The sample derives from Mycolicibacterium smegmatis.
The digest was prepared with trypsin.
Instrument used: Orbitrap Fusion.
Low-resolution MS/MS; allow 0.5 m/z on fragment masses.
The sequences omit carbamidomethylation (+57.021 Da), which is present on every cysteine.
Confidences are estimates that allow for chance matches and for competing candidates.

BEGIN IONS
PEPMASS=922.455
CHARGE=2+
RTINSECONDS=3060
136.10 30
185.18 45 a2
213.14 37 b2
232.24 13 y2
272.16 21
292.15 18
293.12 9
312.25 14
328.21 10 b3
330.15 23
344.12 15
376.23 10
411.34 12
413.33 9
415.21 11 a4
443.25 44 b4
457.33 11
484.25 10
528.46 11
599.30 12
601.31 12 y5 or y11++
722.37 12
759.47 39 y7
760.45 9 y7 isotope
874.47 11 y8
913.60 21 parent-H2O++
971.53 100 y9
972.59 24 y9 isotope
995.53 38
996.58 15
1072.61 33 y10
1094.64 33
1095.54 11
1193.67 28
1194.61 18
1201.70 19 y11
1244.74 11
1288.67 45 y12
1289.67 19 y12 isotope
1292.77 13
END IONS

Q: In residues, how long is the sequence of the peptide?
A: Its length is 17 residues.

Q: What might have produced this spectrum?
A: IVDDISETPDGTQQLGR
Posterior probability: 0.99

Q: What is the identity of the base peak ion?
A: The identity of the m/z 971.53 peak is y9: the last 9 residues (PDGTQQLGR), charge 1+.

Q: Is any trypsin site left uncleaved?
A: Zero missed sites.

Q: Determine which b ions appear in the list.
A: b2, b3 and b4.